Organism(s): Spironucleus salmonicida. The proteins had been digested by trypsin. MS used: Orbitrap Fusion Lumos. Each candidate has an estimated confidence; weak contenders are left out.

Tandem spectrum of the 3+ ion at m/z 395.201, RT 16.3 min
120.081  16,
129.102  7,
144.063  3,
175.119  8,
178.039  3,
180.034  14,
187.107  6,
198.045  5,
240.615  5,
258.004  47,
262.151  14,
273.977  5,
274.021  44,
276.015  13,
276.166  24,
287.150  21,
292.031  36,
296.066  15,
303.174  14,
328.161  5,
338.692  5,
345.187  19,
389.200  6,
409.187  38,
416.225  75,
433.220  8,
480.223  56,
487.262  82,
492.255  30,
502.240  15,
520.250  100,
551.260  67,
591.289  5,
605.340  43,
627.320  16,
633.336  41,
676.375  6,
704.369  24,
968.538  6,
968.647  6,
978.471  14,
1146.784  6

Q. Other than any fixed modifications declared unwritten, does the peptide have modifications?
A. The answer is yes: oxidation on M8.

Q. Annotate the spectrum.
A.
mz,ion
175.12,y1+ +R
262.15,y2+ +S
409.19,y3+ +M[+15.9949]
480.22,y4+ +A
240.62,y4++
551.26,y5+ +A
433.22,b3+ +FRE
520.25,b4+ +S
633.34,b5+ +I
704.37,b6+ +A
345.19,y3-CH4SO+
416.23,y4-CH4SO+
487.26,y5-CH4SO+
287.15,b2-NH3+
502.24,b4-H2O+
492.26,a4+
605.34,a5+
676.38,a6+
389.20,p-H2O+++
120.08,immonium F

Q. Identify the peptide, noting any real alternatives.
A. FRESIAAM[+15.9949]SR [99%]

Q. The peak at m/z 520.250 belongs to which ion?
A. The ion b4+ accounts for m/z 520.250: the first 4 residues (FRES), charge 1+.

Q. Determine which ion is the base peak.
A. m/z: 520.250 | Ion: b4+ | Description: the first 4 residues (FRES), charge 1+

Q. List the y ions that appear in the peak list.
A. y1, y2, y3, y4 and y5.